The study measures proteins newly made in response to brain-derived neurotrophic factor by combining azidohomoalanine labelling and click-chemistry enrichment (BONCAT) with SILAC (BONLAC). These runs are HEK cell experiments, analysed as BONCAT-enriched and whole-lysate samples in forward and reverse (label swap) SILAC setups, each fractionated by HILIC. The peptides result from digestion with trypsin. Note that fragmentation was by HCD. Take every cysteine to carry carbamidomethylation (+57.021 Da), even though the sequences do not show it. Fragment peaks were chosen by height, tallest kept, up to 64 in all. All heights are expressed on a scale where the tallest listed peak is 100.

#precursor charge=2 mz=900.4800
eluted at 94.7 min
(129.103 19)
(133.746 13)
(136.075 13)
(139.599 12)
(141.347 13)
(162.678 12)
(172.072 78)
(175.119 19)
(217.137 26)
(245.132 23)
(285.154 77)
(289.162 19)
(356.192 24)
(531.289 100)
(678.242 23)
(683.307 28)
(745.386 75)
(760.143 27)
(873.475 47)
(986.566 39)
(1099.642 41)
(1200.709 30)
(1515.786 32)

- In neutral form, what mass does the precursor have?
  The value is 1798.945 Da, the product of (m/z − 1.00728) and 2.

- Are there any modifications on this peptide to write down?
  Yes, it has carbamylation on the N-terminus.

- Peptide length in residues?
  Number of residues: 15.

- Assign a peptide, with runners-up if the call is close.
  [Carbamyl]-QLADETLLKVDLENR 99%

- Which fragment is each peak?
  y1 175.119
y2 289.162
y4 531.289
y6 745.386
y7 873.475
y8 986.566
y9 1099.642
y10 1200.709
y13 1515.786
b1 172.072
b2 285.154
b3 356.192
b6-H2O 683.307

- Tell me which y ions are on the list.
  y1, y2, y4, y6, y7, y8, y9, y10 and y13.

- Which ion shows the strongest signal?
  m/z 531.289 is labelled y4, which refers to the last 4 residues (LENR), charge 1+.